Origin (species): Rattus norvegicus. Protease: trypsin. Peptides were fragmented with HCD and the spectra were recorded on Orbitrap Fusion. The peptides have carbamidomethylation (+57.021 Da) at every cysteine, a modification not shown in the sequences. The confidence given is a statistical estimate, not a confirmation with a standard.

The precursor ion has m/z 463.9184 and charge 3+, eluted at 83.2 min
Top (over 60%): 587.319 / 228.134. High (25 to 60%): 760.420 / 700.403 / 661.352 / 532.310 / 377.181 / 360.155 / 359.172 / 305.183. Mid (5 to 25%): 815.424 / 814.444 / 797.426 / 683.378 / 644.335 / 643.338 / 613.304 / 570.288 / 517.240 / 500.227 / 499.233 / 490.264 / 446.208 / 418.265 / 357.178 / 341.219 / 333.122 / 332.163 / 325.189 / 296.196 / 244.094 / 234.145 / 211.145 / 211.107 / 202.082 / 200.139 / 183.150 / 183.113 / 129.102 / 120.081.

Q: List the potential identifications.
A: NSMIALVENLASK (secure)

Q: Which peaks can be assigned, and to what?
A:
y1-H2O 129.102
b2 202.082
y2 234.145
y3 305.183
internal SMI 332.163
b3 333.122
internal ENL 357.178
y4 418.265
b4 446.208
b5-H2O 499.233
b5 517.240
y5 532.310
b6-NH3 613.304
y6-H2O 643.338
y6 661.352
y7 760.420

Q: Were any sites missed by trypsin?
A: There are none.

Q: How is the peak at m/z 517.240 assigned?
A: Ion b5 is the peak at m/z 517.240: the first 5 residues (NSMIA), charge 1+.

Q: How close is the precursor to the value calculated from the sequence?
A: Theory gives m/z 463.9184; the error is then 0.0 ppm.